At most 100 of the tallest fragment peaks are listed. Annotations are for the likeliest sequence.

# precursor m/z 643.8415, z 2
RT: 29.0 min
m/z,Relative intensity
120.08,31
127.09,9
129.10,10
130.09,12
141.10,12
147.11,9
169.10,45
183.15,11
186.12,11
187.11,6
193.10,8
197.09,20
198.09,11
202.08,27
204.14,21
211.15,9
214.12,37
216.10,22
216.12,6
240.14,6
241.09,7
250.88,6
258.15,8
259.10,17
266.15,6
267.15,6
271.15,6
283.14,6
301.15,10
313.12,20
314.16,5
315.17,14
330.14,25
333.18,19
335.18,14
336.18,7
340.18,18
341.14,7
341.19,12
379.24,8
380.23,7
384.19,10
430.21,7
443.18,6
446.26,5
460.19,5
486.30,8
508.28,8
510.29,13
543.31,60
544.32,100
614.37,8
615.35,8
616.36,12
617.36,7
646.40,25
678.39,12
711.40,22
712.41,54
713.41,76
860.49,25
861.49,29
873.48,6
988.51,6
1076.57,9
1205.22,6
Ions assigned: imm. F (120.08), y1-H2O+ (129.10), y1-NH3+ (130.09), y1+ (147.11), a2+ (186.12), b2-NH3+ (197.09), b2+ (214.12), int(SGA) (216.10), int(NSG-H2O) (241.09), int(NSG) (259.10), int(PAP) (266.15), b3-H2O+ (283.14), b3+ (301.15), y2-H2O+ (315.17), int(NSGA) (330.14), y2+ (333.18), b4-NH3+ (341.14), int(PAPI) (379.24), y3+ (446.26), y4+ (543.31), y6+ (711.40)
Suggested sequence: VNSGAFPAPIE[Carbamidomethyl]K
Match probability: 50%
Could also be: VNSGAFPAPIEK[Carbamidomethyl] - 25%; something else - 25%
Observed mass: 1285.668 Da

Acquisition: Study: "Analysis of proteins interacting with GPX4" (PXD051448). Sample: Homo sapiens. The study identifies proteins that interact with GPX4. A375 and 293T cells were infected with lentivirus encoding Flag-GPX4 or empty vector, and Flag-tagged complexes were enriched with anti-Flag magnetic beads and analysed by LC-MS/MS, with the empty vector as pull-down control in each cell line. Recorded for this sample: strain: A375; material: cell lysate; genotype: overexpression of Flag-GPX4; extract: anti-Flag immunoprecipitation. Enzymatic digestion was performed using trypsin. Note that the data were acquired on LTQ Orbitrap with HCD fragmentation.